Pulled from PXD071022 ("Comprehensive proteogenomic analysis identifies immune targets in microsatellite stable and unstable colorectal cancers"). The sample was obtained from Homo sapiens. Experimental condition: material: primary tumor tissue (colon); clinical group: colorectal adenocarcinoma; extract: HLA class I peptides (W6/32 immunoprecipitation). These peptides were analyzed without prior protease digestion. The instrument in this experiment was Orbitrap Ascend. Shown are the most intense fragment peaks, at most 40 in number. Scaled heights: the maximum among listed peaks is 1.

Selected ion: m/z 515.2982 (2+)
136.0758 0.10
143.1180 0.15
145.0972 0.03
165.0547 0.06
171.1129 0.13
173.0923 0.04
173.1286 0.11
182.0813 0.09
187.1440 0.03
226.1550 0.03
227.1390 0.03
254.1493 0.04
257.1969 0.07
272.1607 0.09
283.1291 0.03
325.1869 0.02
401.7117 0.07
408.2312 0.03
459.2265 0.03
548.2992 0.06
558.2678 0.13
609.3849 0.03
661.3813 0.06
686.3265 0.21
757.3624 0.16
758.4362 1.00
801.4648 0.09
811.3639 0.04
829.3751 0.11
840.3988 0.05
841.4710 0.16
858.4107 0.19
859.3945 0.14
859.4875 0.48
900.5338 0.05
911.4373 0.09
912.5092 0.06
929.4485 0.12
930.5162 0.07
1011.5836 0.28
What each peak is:
mz,ion
758.44,y6
859.49,y7
841.47,y7-H2O
143.12,a2
171.11,b2
272.16,b3
930.52,y8
548.30,y4
912.51,y8-H2O
661.38,y5
173.09,int. AT
254.15,b3-H2O
145.10,int. AT-CO
609.38,int. PLNRK
325.19,int. PLN
Top candidate: VATPLNRKM
Probability: 99%
Elemental formula: C44H80N14O12S; Monoisotopic mass: 1028.5801 Da; Intensity explained: 51%; Bond coverage: 5 of 8; From protein: Prenylcysteine oxidase 1 (PCYOX1, Q9UHG3); Location: 313-321; Measured neutral mass: 1028.582 Da; Residues the ladder does not order: N6-M9
Probable co-eluting peptide: VATAQGRYY, 2+, precursor 514.76. Ions: y1 182.08, y4 558.27, y5 686.33, y6 757.36, y7 858.41, y8 929.45